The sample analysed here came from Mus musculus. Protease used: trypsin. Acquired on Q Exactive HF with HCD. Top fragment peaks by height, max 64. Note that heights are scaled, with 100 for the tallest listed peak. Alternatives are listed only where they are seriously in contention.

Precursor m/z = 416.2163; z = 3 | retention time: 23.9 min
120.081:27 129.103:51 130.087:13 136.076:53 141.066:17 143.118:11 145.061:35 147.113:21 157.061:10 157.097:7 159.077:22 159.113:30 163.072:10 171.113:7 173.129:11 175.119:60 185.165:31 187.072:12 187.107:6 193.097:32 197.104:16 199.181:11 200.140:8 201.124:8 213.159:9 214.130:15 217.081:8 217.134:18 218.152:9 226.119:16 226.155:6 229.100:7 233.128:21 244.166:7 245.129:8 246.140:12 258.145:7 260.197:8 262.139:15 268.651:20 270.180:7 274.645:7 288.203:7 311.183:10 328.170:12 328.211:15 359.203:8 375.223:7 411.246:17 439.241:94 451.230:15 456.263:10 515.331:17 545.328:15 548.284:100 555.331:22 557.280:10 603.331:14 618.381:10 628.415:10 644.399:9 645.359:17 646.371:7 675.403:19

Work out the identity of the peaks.
  175.119 y1
  451.230 y3
  226.119 y3(2+)
  548.284 y4
  274.645 y4(2+)
  214.130 b2
  311.183 b3
  439.241 b4
  268.651 b5(2+)
  197.104 b2-NH3
  411.246 a4
  120.081 imm(F)
  136.076 imm(Y)

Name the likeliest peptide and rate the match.
GRPQPYPFER
ID confidence: 99%

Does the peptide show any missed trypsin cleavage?
Zero.

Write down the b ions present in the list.
b2, b3, b4 and b5.